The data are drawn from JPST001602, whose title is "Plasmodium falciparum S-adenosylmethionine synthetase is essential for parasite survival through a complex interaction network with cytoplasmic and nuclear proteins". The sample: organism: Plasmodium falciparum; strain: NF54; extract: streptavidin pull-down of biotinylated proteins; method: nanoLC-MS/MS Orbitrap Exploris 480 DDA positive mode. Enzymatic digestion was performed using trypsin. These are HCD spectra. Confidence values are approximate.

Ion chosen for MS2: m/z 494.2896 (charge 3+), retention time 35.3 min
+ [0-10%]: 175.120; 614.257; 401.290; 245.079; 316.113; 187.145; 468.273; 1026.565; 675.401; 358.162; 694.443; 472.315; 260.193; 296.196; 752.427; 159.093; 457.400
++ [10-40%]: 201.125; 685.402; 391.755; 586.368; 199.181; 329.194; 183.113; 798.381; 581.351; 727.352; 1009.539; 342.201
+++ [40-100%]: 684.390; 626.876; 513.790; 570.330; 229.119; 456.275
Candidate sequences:
1) IDILDEALLRPGR 0.50
2) IDLIDEALLRPGR 0.50
Neutral mass: 1479.847 Da
Explained peaks for the first candidate: y12++ (684.390), y11++ (626.876), y9++ (513.790), y10++ (570.330), b2+ (229.119), y8++ (456.275), a2+ (201.125), y7++ (391.755), y3+ (329.194), y5-NH3+ (581.351), y9-NH3+ (1009.539), b3+ (342.201), y1+ (175.120), internal DE (245.079), internal DEA (316.113), y4-NH3+ (468.273), y9+ (1026.565), internal LDE (358.162), y6-NH3+ (694.443)